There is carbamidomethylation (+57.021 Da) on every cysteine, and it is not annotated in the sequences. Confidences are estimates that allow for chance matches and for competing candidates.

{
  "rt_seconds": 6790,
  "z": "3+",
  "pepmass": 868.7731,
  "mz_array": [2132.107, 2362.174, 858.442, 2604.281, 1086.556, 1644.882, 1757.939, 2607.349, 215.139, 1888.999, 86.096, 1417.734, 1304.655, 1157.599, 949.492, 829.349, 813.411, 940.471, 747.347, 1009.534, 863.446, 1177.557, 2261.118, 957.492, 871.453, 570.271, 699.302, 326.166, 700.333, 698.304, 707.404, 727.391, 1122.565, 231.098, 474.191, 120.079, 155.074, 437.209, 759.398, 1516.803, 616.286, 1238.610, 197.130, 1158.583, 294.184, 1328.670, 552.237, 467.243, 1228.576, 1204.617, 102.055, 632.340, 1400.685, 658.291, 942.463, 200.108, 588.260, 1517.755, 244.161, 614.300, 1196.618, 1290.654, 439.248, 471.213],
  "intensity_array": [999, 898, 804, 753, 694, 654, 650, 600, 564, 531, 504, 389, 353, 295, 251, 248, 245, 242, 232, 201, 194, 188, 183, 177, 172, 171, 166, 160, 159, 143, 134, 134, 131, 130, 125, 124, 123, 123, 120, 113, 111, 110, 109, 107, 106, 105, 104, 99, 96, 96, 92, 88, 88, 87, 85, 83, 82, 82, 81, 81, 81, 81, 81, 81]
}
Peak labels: {"y8": 949.492, "y9": 1086.556, "y10": 1157.599, "y11": 1304.655, "y12": 1417.734, "y13": 1516.803, "y15": 1644.882, "y16": 1757.939, "y17": 1888.999, "y19": 2132.107, "y20": 2261.118, "y21": 2362.174, "b5": 588.260, "y20-NH3(2+)": 1122.565, "b3-H2O": 326.166, "b6-H2O": 698.304, "b7-H2O": 829.349, "a1": 102.055, "a2": 215.139, "precursor": 2604.281, "internal TE": 231.098, "imm. L/I": 86.096, "imm. F": 120.079}
Possible identities:
- ELTEDQMLGAVLFAHDEFQAVIK (high, 99%)
Molecular formula: C117H182N28O37S
Precursor error: +1.3 ppm
Cleavages seen: 13 of 22
From protein: Polyribonucleotide nucleotidyltransferase (pnp, A0A4Y9TBI2)
Position in protein: 196-218
Species: Pseudomonas fluorescens
Precursor neutral mass: 2603.297 Da
Residues the ladder does not order: E1-L2, G9-A10, D16-K23

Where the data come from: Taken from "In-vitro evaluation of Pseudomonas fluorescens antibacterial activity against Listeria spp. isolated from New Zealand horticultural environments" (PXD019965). organism=Pseudomonas fluorescens. Pseudomonas fluorescens isolates from an apple packhouse that inhibit Listeria on solid media were profiled by whole-cell lysate proteomics to compare secretion system proteins, especially the type VI secretion system, among strains. Four strains were analysed. Conditions of this sample: material: cells; medium: BHI broth; time: 24 h growth; extract: whole-cell lysate, tryptic digest. Proteins were proteolysed with trypsin. Measured on TripleTOF 6600.